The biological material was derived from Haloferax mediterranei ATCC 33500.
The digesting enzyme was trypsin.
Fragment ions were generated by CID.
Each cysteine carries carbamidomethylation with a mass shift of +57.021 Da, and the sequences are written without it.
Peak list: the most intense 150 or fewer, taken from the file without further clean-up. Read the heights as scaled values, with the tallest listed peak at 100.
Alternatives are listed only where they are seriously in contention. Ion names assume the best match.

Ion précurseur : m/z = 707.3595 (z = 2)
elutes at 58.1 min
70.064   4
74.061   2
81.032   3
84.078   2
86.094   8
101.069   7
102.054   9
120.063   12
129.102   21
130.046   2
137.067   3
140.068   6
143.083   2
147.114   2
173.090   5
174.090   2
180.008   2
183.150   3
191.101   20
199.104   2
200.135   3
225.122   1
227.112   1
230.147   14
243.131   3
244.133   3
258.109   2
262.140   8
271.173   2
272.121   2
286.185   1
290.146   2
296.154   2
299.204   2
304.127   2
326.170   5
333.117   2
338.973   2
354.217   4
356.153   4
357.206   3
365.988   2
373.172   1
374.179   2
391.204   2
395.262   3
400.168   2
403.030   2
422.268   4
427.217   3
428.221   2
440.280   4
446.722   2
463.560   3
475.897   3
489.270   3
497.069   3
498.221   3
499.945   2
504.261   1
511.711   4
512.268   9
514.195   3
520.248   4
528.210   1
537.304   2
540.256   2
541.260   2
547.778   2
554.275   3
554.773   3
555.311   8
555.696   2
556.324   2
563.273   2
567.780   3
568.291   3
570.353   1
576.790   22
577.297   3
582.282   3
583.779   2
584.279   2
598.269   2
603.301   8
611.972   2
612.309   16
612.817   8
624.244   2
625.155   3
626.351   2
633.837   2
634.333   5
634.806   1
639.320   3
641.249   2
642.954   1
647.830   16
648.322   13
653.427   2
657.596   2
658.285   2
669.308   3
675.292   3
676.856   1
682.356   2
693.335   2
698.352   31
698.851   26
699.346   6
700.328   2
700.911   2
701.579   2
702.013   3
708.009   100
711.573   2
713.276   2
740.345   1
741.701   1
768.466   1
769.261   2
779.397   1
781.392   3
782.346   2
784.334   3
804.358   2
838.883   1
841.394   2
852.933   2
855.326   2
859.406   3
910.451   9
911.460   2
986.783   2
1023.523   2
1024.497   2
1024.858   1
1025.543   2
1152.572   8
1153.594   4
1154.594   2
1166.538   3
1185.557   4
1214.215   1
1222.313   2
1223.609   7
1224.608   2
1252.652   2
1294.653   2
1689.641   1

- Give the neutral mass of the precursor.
  The expression (m/z − 1.00728) × 2 evaluates to 1412.704 Da.

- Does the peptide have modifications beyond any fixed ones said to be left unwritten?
  No, none to report.

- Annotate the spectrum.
  imm. P at 70.064, imm. T at 74.061, imm. L/I at 86.094, y1-18 at 102.054, y1 at 120.063, y2-18 at 173.090, y2 at 191.101, internal-EL-18 at 225.122, b2 at 230.147, internal-EL at 243.131, y3 at 262.140, internal-EAA at 272.121, a3 at 299.204, internal-PID at 326.170, y4-18 at 373.172, b7^2 at 391.204, b4-18 at 422.268, internal-TPID at 427.217, b4 at 440.280, b8-18^2 at 446.722, y5 at 504.261, b9^2 at 512.268, b5-18 at 537.304, b5 at 555.311, b10-18^2 at 567.780, b10-17^2 at 568.291, b10^2 at 576.790, b10^2 13C at 577.297, internal-PEELE at 598.269, b11-18^2 at 603.301, b11^2 at 612.309, b12-17^2 at 639.320, b12^2 at 647.830, internal-PEELEA at 669.308, precursor-18^2 at 698.352, precursor-18^2 13C at 698.851, precursor-18^2 13C2 at 699.346, b7 at 781.392, y8-18 at 841.394, y8 at 859.406, b8 at 910.451, b8 13C at 911.460, b9 at 1023.523, b10 at 1152.572, y11-18 at 1166.538, b11 at 1223.609, b11 13C at 1224.608, b12 at 1294.653

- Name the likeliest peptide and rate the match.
  KTPIDPEELEAAT (very high, 99%)